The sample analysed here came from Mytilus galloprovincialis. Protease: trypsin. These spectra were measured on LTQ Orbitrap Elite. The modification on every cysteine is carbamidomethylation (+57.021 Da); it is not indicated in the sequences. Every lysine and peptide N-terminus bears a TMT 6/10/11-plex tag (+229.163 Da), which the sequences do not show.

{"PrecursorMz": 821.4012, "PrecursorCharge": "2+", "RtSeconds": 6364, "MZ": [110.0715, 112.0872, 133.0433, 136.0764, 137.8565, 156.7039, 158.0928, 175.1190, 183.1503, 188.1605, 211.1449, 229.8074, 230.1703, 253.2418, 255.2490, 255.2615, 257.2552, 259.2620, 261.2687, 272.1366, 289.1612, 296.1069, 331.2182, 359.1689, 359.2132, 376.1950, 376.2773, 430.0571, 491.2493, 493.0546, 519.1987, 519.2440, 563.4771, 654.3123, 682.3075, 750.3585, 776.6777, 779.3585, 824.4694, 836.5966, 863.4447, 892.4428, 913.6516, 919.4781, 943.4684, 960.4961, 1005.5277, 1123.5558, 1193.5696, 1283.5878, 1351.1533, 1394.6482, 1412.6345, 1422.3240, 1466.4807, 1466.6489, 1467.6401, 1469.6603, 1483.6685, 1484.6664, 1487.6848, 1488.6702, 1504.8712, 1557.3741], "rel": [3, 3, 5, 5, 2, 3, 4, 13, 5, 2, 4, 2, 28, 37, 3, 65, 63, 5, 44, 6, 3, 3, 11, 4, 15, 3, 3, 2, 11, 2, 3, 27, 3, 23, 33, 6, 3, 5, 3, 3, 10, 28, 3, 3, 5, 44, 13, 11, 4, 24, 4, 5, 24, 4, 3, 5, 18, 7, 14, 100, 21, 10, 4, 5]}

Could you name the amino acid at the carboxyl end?
Arginine (R)

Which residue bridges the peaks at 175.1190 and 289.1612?
It works out to 114.0422, which fits asparagine (N) (residue mass 114.0429).

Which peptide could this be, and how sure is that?
ECYPLLTCSNR (99%)

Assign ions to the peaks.
112.0872 is imm R-NH3, 133.0433 is imm C(cam), 136.0764 is imm Y, 158.0928 is y1-NH3, 175.1190 is y1, 230.1703 is whole tag, 272.1366 is y2-NH3, 289.1612 is y2, 331.2182 is a1, 359.1689 is y3-NH3, 359.2132 is b1, 376.1950 is y3, 491.2493 is a2, 519.1987 is y4-NH3, 519.2440 is b2, 654.3123 is a3, 682.3075 is b3, 750.3585 is y6, 779.3585 is b4, 863.4447 is y7, 892.4428 is b5, 943.4684 is y8-NH3, 960.4961 is y8, 1005.5277 is b6, 1123.5558 is y9, 1283.5878 is y10

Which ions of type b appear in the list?
b1, b2, b3, b4, b5 and b6.

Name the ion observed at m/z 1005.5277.
The ion b6 gives the peak at m/z 1005.5277; it corresponds to the first 6 residues (ECYPLL), charge 1+.

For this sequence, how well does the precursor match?
The calculated m/z is 821.4000, so the error is +1.5 ppm.

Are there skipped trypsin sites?
Count: 0.